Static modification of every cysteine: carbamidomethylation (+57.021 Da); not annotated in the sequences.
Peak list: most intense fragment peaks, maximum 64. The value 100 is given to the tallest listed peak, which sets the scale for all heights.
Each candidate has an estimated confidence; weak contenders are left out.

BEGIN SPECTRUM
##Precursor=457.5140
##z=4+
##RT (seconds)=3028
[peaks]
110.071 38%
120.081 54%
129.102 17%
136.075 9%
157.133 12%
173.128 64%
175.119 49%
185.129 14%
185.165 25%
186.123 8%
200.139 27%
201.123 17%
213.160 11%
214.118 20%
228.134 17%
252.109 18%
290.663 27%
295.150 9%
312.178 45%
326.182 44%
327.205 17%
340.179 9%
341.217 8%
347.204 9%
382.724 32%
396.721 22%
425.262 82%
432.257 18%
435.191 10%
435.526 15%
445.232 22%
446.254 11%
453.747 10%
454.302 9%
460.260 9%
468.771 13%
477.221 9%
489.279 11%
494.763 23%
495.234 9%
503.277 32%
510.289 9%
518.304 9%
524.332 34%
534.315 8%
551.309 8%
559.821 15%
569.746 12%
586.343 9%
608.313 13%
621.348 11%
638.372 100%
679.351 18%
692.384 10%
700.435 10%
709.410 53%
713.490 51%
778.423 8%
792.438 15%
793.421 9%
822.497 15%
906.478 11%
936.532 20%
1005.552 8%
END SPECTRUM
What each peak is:
y1 +R 175.12
y2 +H 312.18
y3 +L 425.26
y4 +V 524.33
y5 +N 638.37
y6 +A 709.41
y7 +L 822.50
y8 +N 936.53
y8^2 468.77
y9^2 +V 518.30
b2 +HN 252.11
b4 +KD 495.23
b5 +I 608.31
b6 +A 679.35
b6^2 340.18
b7 +L 792.44
b7^2 396.72
b8^2 +V 446.25
b9 +N 1005.55
b9^2 503.28
b10^2 +L 559.82
y2-17 295.15
y5-17 621.35
y6-17 692.38
y8-17^2 460.26
b4-18 477.22
b9-17^2 494.76
b10-17^2 551.31
int. IA-28 157.13
int. IA 185.13
int. LV-28 185.17
int. VN-28 186.12
int. NL-28 200.14
int. LV 213.16
int. VN 214.12
int. NL 228.13
int. LVN 327.21
imm(H) 110.07
Best hit: HNKDIALVNLANVLHR
Estimated probability: 0.99
Modified residues: none
Mass error: -0.3 ppm
Species: Homo sapiens
Precursor neutral mass: 1826.027 Da
Stretches of unproven order: H1-N2, K3-D4

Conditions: Sampled organism(s): Homo sapiens. enzyme=trypsin. Dissociation method: HCD.